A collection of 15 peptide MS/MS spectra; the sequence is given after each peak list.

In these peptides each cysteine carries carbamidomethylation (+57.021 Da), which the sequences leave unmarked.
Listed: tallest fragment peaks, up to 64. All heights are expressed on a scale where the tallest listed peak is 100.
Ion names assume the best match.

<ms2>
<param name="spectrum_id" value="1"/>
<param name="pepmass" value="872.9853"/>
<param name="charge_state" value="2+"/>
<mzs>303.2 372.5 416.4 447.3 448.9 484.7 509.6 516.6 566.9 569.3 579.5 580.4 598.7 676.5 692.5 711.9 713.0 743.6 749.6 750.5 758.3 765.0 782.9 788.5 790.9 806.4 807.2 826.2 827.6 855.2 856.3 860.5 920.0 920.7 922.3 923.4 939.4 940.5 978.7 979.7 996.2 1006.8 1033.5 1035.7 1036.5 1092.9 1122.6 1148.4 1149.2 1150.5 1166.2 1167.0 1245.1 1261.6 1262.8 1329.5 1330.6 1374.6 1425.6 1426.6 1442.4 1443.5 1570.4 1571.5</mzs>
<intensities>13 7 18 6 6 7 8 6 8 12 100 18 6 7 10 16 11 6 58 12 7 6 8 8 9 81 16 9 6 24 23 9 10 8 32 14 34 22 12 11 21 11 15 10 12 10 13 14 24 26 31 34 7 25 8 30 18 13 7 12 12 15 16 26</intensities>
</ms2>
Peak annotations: y2 +QR = 303.2 | y3 +L = 416.4 | y4 +Y = 579.5 | y5 +L = 692.5 | y6 +G = 749.6 | y7 +G = 806.4 | y9 +NI = 1033.5 | y11 +LD = 1261.6 | y12 +I = 1374.6 | b8 = 826.2 | b9 +I = 939.4 | b13 = 1329.5 | y7-H2O = 788.5 | b11-NH3 = 1036.5 | b14-NH3 = 1425.6 | a6 = 569.3 | y10 or b12-H2O = 1148.4 | y4 13C = 580.4 | y6 13C = 750.5 | y7 13C = 807.2 | b9 13C = 940.5 | b13 13C = 1330.6
Leading candidate: GVDVILDNIGGLYLQR
Reliability: 99%

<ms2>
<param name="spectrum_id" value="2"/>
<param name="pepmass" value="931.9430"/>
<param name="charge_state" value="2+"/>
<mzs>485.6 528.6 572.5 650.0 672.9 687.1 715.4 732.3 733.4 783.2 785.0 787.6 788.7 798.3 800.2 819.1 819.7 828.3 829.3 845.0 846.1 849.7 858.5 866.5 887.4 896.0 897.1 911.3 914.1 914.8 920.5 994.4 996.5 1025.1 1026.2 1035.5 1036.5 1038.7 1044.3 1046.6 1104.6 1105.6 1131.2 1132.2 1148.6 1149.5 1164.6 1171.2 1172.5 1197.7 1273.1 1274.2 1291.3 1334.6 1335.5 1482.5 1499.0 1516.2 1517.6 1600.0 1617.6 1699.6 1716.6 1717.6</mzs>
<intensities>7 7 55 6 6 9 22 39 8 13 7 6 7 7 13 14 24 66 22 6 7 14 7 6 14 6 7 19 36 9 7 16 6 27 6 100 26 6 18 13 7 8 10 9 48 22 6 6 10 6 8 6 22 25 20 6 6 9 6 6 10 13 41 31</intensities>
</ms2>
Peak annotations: y5 = 572.5 | y6 +C = 732.3 | y9 +TDS = 1035.5 | y10 +I = 1148.6 | y11 +W = 1334.6 | y14 2+ +AYF = 858.5 | b5 = 715.4 | b6 +I = 828.3 | b8 +TD = 1044.3 | b10 +SC = 1291.3 | b13 +PQT = 1617.6 | b14 +V = 1716.6 | b7-H2O = 911.3 | b14-NH3 = 1699.6 | a5 = 687.1 | a6 = 800.2 | y6 13C = 733.4 | b6 13C = 829.3 | y9 13C = 1036.5 | y10 13C = 1149.5 | y11 13C = 1335.5 | b14 13C = 1717.6
Leading candidate: FAYFWITDSCPQTVK
Reliability: 99%

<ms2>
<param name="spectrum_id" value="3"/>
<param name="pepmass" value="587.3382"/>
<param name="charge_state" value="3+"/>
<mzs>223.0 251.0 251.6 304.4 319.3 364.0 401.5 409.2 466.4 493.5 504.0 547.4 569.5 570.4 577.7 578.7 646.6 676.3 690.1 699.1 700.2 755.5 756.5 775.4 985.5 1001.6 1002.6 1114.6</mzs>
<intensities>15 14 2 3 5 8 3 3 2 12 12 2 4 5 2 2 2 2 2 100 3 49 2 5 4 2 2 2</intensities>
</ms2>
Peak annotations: y4 = 547.4 | y5 +V = 646.6 | y8 +PEI = 985.5 | y8 2+ = 493.5 | y12 2+ = 699.1 | y12 3+ = 466.4 | y13 2+ +L = 755.5 | y13 3+ = 504.0 | b2 +SY = 251.0 | b3 +L = 364.0 | b6 +PSK = 676.3 | b7 +V = 775.4 | b9 +PE = 1001.6 | b10 +I = 1114.6 | y12-H2O 2+ = 690.1 | a2 = 223.0 | b9 13C = 1002.6
Leading candidate: SYLPSKVPEIVTLWK
Reliability: 99%

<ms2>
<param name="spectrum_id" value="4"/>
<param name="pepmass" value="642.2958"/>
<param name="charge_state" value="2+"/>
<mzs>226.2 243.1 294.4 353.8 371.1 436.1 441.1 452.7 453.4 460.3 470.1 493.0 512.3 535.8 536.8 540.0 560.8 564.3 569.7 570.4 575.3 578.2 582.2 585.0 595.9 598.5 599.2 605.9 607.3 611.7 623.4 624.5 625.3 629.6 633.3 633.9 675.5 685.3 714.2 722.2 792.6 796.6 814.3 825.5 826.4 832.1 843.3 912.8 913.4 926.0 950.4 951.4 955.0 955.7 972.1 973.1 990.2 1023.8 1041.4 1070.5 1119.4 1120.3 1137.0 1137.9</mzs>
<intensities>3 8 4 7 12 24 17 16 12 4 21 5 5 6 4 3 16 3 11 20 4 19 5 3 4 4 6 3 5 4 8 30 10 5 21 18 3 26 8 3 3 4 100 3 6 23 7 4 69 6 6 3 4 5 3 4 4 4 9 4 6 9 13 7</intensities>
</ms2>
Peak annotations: y3 +FFK = 441.1 | y5 +DE = 685.3 | y6 +E = 814.3 | y7 +V = 913.4 | y8 +Q = 1041.4 | y9 2+ +N = 578.2 | b3 +AGN = 243.1 | b4 +Q = 371.1 | b5 +V = 470.1 | b6 +E = 599.2 | b7 +D = 714.2 | b8 +E = 843.3 | b3-NH3 = 226.2 | b6-NH3 = 582.2 | b8-NH3 = 826.4 | b10-H2O = 1119.4 | prec-H2O 2+ = 633.3
Leading candidate: AGNQVEDEFFK
Reliability: 99%

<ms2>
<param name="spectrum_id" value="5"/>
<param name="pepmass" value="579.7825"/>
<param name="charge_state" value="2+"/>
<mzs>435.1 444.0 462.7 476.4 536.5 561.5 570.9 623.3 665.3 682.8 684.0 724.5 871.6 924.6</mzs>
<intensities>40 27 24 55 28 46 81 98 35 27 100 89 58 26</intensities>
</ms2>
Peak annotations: y4 = 476.4 | y5 +F = 623.3 | y6 +T = 724.5 | y7 +F = 871.6 | b4 = 435.1 | b5 +T = 536.5 | y8-H2O = 924.6 | y8-H2O 2+ = 462.7 | b6-H2O = 665.3 | prec-H2O 2+ = 570.9
Leading candidate: DTAFTFPGFR
Reliability: 90%

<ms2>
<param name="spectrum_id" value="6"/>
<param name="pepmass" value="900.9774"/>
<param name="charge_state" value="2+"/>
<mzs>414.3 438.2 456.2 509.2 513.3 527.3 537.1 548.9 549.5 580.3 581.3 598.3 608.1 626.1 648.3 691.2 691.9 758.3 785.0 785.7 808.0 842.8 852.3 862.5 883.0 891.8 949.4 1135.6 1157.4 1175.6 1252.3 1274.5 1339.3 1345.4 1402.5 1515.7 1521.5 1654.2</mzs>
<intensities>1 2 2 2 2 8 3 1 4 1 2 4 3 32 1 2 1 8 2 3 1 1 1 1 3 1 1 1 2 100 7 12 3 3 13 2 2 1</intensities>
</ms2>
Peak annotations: y6 = 648.3 | y11 = 1175.6 | y12 +V = 1274.5 | y13 +A = 1345.4 | y14 +G = 1402.5 | y15 +I = 1515.7 | y15 2+ = 758.3 | b6 = 527.3 | b7 +V = 626.1 | b9 +PE = 852.3 | b13 = 1252.3 | b14 +S = 1339.3 | b5-H2O = 438.2 | b7-H2O = 608.1 | a7 = 598.3
Leading candidate: DAVIGAVPESTLVSSIDK
Reliability: 99%

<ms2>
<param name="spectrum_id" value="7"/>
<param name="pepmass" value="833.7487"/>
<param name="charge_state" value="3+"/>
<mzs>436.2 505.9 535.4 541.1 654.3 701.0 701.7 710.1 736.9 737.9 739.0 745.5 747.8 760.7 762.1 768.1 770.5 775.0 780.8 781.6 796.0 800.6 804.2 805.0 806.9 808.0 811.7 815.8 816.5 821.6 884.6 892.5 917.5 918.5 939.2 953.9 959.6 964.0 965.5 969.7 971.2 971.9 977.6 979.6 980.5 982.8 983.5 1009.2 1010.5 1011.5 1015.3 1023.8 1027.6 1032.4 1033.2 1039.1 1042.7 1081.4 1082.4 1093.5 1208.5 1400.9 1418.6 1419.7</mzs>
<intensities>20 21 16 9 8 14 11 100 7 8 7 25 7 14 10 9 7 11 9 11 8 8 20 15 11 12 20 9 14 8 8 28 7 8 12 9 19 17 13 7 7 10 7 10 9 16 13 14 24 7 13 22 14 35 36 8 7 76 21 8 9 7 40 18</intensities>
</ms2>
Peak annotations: y4 = 436.2 | y5 +V = 535.4 | y8 +PFI = 892.5 | y9 +S = 979.6 | y10 +N = 1093.5 | y11 +D = 1208.5 | y13 +PI = 1418.6 | y13 2+ = 710.1 | y14 2+ +A = 745.5 | y15 2+ +A = 780.8 | b6 = 654.3 | b10 = 1010.5 | b10 2+ = 505.9 | b11 +A = 1081.4 | b16 2+ = 804.2 | b20 2+ = 1032.4 | y13-H2O 2+ = 701.0 | y19-H2O 2+ = 964.0 | b18-H2O 2+ = 917.5 | b10 13C = 1011.5 | b11 13C = 1082.4 | y13 13C = 1419.7
Leading candidate: GHNDMVTAIAAPIDNSPFIVSSSR
Reliability: 90%

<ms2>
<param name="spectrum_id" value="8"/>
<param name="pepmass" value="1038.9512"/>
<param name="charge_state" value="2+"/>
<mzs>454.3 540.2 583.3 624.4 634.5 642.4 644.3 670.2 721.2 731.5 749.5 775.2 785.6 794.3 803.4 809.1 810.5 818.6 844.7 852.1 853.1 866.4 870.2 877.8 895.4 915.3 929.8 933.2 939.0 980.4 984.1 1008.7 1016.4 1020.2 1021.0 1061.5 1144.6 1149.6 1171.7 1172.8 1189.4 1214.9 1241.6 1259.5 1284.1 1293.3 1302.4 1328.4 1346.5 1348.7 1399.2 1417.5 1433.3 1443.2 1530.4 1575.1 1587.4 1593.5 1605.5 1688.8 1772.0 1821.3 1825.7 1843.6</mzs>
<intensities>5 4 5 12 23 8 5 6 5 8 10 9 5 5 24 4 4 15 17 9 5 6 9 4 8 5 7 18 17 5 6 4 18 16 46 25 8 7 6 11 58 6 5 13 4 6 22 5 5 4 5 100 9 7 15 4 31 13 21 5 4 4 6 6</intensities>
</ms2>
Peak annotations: y5 = 644.3 | y6 +S = 731.5 | y8 +DS = 933.2 | y9 +Q = 1061.5 | y10 +Q = 1189.4 | y11 +I = 1302.4 | y12 +D = 1417.5 | y13 +I = 1530.4 | y14 +G = 1587.4 | y14 2+ = 794.3 | y15 +T = 1688.8 | y15 2+ = 844.7 | y16 2+ +T = 895.4 | y17 2+ +S = 939.0 | b8 = 775.2 | b10 +IQ = 1016.4 | b11 +Q = 1144.6 | b12 +D = 1259.5 | b13 +S = 1346.5 | b14 +S = 1433.3 | b15 +C = 1593.5 | b17 +SY = 1843.6 | y8-H2O = 915.3 | y17-H2O 2+ = 929.8 | b7-H2O = 642.4 | b9-H2O = 870.2 | b12-H2O = 1241.6 | b13-H2O = 1328.4 | b17-H2O = 1825.7
Leading candidate: AESTTGIDIQQDSSCSYSK
Reliability: 99%

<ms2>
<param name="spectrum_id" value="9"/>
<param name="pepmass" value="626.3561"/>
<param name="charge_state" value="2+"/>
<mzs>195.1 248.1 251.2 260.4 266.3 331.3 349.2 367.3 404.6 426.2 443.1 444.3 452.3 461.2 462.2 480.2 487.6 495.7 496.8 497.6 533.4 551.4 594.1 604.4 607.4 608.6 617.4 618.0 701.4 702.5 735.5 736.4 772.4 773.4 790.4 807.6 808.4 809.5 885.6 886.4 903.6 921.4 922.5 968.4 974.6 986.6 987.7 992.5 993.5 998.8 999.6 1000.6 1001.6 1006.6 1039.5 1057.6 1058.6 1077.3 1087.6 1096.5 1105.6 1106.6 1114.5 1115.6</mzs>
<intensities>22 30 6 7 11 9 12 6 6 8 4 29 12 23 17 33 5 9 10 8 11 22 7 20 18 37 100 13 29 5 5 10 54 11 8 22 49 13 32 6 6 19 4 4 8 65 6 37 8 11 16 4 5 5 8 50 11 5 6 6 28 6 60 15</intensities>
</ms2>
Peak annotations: y2 +LK = 260.4 | y3 +A = 331.3 | y4 +I = 444.3 | y7 +AGE = 701.4 | y8 +A = 772.4 | y9 +L = 885.6 | y10 +T = 986.6 | y11 +A = 1057.6 | y12 +G = 1114.5 | b2 +HG = 195.1 | b4 +AT = 367.3 | b5 +L = 480.2 | b6 +A = 551.4 | b9 +AGE = 808.4 | b10 +I = 921.4 | b10 2+ = 461.2 | b11 +A = 992.5 | b11 2+ = 496.8 | b12 +L = 1105.6 | b3-H2O = 248.1 | b4-H2O = 349.2 | b6-H2O = 533.4 | b7-H2O = 604.4 | b9-H2O = 790.4 | b10-H2O = 903.6 | b11-H2O = 974.6 | b12-H2O = 1087.6 | a5 = 452.3 | prec-H2O 2+ = 617.4 | y7 13C = 702.5 | y8 13C = 773.4 | b9 13C = 809.5 | y9 13C = 886.4 | b10 13C = 922.5 | y10 13C = 987.7 | b11 13C = 993.5 | y11 13C = 1058.6 | b12 13C = 1106.6 | y12 13C = 1115.6
Leading candidate: HGATLAAGEIALK
Reliability: 99%

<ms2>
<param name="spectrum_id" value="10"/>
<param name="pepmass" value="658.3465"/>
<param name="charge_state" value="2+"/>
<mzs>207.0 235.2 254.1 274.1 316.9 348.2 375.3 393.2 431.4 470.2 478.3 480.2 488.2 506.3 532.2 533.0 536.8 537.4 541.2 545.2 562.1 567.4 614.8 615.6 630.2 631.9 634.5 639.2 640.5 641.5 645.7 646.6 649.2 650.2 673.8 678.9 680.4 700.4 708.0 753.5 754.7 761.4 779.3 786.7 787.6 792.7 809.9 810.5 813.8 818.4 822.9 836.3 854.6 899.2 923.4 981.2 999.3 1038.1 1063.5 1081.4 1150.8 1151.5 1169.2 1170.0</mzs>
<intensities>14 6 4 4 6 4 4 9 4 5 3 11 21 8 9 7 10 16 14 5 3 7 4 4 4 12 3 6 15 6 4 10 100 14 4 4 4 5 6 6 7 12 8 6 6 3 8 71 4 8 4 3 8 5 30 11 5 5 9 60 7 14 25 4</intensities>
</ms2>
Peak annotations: y4 = 480.2 | y5 +G = 537.4 | y7 +CL = 810.5 | y8 +I = 923.4 | y10 +GT = 1081.4 | y10 2+ = 541.2 | y11 2+ +F = 614.8 | b2 +SF = 235.2 | b4 +GT = 393.2 | b5 +I = 506.3 | b7 +CL = 779.3 | b8 +G = 836.3 | b9 +Y = 999.3 | y10-H2O = 1063.5 | y10-H2O 2+ = 532.2 | b3-H2O = 274.1 | b4-H2O = 375.3 | b5-H2O = 488.2 | b7-H2O = 761.4 | b8-H2O = 818.4 | b11-H2O = 1151.5 | a2 = 207.0 | a5 = 478.3 | prec-H2O 2+ = 649.2
Leading candidate: SFGTICLGYGIK
Reliability: 99%

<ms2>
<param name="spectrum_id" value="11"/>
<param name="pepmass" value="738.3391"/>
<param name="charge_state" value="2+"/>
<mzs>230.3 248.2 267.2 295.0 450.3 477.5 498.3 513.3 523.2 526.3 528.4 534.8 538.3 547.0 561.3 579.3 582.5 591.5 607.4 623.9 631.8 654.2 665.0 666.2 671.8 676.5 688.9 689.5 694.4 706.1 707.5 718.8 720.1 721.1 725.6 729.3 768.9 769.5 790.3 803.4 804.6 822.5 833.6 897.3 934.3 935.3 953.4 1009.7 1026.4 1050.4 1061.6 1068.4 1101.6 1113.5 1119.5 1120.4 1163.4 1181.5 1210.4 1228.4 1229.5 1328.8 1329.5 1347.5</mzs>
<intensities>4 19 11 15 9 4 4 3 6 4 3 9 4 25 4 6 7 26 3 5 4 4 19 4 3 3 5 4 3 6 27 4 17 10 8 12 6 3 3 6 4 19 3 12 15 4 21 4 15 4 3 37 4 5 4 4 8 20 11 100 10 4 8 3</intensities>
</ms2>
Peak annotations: y2 +TK = 248.2 | y4 +SD = 450.3 | y5 +E = 579.3 | y6 +K = 707.5 | y7 +D = 822.5 | y8 +M = 953.4 | y9 +D = 1068.4 | y9 2+ = 534.8 | y10 +L = 1181.5 | y10 2+ = 591.5 | y11 2+ +F = 665.0 | b2 +FF = 295.0 | b4 +LD = 523.2 | b5 +M = 654.2 | b7 +DK = 897.3 | b8 +E = 1026.4 | b9 +S = 1113.5 | b10 +D = 1228.4 | b11 +T = 1329.5 | y5-H2O = 561.3 | y9-H2O = 1050.4 | y10-H2O = 1163.4 | b10-H2O = 1210.4 | a2 = 267.2 | prec-H2O 2+ = 729.3 | b10 13C = 1229.5
Leading candidate: FFLDMDKESDTK
Reliability: 99%

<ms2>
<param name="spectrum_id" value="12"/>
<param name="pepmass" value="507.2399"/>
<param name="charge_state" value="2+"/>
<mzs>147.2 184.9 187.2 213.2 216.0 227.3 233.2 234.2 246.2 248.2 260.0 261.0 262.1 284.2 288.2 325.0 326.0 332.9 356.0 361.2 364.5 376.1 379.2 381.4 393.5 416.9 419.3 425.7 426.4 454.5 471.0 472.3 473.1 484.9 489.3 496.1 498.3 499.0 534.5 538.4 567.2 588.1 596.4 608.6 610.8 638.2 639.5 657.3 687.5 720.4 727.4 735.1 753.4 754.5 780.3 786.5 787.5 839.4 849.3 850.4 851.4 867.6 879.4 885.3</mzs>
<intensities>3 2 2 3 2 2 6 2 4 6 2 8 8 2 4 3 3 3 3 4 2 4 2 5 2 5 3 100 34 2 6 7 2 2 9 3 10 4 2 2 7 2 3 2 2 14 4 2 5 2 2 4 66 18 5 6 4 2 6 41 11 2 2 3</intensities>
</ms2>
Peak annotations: y1 +K = 147.2 | y4 +WFS = 567.2 | y5 +A = 638.2 | y6 +D = 753.4 | y7 +P = 850.4 | y7 2+ = 425.7 | b2 +YP = 261.0 | b3 +D = 376.1 | b6 +AWF = 780.3 | b7-H2O = 849.3 | prec-H2O 2+ = 498.3 | y6 13C = 754.5 | y7 13C = 851.4
Leading candidate: YPDAWFSK
Reliability: 99%

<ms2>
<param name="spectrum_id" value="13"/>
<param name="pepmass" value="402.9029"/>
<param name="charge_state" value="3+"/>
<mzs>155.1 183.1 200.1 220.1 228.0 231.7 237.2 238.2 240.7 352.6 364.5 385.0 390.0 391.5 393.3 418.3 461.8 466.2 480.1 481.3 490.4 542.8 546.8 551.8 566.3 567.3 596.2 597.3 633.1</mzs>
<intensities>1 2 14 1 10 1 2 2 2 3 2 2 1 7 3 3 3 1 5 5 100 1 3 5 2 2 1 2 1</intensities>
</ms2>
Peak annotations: y4 = 480.1 | y9 2+ = 418.3 | y10 2+ +S = 461.8 | y11 2+ +G = 490.4 | y12 2+ +L = 546.8 | b2 +NL = 228.0 | b8-NH3 = 597.3 | a2 = 200.1
Leading candidate: NLGSGGAGIPVHK
Reliability: 99%

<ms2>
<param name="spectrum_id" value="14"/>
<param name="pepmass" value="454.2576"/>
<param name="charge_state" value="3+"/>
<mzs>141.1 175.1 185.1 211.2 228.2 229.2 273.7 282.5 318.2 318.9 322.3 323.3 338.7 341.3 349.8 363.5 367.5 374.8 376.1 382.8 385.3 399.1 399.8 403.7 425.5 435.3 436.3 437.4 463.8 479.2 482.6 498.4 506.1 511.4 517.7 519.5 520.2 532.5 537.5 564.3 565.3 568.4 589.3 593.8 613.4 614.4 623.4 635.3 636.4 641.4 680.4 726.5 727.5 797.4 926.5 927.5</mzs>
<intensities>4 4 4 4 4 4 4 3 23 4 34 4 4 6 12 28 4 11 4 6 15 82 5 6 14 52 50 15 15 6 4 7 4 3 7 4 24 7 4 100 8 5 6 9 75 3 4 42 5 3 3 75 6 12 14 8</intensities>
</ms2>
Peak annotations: y1 +R = 175.1 | y2 +F = 322.3 | y3 +I = 435.3 | y4 +E = 564.3 | y5 +A = 635.3 | y5 2+ = 318.2 | y6 2+ +I = 374.8 | b3 +RDI = 385.3 | b4 +L = 498.4 | b5 +D = 613.4 | b6 +I = 726.5 | b7 +A = 797.4 | b7 2+ = 399.1 | b8 +E = 926.5 | b8 2+ = 463.8 | b9 2+ +I = 520.2 | b10 2+ or y10-H2O 2+ = 593.8 | y4 13C = 565.3 | b5 13C = 614.4 | y5 13C = 636.4 | b6 13C = 727.5 | b8 13C = 927.5
Leading candidate: RDILDIAEIFR
Reliability: 99%

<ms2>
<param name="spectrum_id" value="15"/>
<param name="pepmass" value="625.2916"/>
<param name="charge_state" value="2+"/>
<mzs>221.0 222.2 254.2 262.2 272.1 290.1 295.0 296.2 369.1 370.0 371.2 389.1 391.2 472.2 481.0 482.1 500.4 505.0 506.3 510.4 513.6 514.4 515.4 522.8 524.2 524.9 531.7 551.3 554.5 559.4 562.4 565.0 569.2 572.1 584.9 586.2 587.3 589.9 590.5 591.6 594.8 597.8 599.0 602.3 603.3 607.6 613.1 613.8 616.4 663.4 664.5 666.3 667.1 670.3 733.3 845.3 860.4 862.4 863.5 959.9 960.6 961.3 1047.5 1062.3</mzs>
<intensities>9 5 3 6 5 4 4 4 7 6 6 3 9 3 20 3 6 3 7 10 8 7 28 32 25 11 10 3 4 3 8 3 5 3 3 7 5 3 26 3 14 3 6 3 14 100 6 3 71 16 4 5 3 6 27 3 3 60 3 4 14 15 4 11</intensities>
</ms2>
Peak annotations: y6 = 562.4 | y7 +T = 663.4 | y10 +PSL = 960.6 | y10 2+ = 481.0 | y11 +S = 1047.5 | y11 2+ = 524.2 | b3 +SDS = 290.1 | b10 = 961.3 | y11-H2O 2+ = 515.4 | b4-H2O = 369.1 | b6-H2O = 569.2 | b7-H2O = 670.3 | a3 = 262.2 | prec-H2O 2+ = 616.4 | y7 13C = 664.5
Leading candidate: SDSPSLTADSAAK
Reliability: 99%

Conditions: The specimen is from Oryza sativa. Protease used: trypsin. Acquisition was done on LTQ Orbitrap. MS2 resolution: low (0.5 m/z tolerance).